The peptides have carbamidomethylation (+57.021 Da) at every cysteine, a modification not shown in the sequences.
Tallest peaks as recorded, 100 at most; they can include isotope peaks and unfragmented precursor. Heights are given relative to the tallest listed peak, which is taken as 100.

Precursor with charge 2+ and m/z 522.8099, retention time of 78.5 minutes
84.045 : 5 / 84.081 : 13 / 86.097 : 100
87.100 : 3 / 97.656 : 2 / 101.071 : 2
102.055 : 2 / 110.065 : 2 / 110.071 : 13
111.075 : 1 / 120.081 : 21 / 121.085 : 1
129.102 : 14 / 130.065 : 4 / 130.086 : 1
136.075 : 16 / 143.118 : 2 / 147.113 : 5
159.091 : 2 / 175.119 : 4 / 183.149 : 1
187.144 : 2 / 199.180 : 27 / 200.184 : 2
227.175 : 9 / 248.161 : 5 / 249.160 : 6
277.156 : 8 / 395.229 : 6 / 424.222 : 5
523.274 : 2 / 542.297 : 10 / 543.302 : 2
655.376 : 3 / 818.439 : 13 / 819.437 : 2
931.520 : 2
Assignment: LLYIFFTK - 99%
PTMs: none
Monoisotopic mass: 1043.6056 Da
Explained intensity: 86%
Cleavages seen: 7 of 7
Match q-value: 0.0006
Protein match: Tribbles homolog 3 (Trib3, Q8K4K2)
Position in protein: 132-139
Measured neutral mass: 1043.605 Da
Stretches of unproven order: none
Peak labels: 86.097: imm L/I; 199.180: a2; 120.081: imm F; 136.075: imm Y; 129.102: y1-18; 818.439: y6; 84.081: imm K-17; 542.297: y4; 227.175: b2; 277.156: internal-LY; 249.160: internal-LY-28; 395.229: y3; 424.222: internal-YIF; 147.113: y1; 248.161: y2; 87.100: imm L/I isotope; 655.376: y5; 931.520: y7; 819.437: y6 isotope; 200.184: a2 isotope; 543.302: y4 isotope; 121.085: imm F isotope; 130.086: y1-17

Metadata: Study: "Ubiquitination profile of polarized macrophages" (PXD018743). This one is from Mus musculus. Protein cleavage by trypsin. Spectra were recorded on Q Exactive using HCD fragmentation.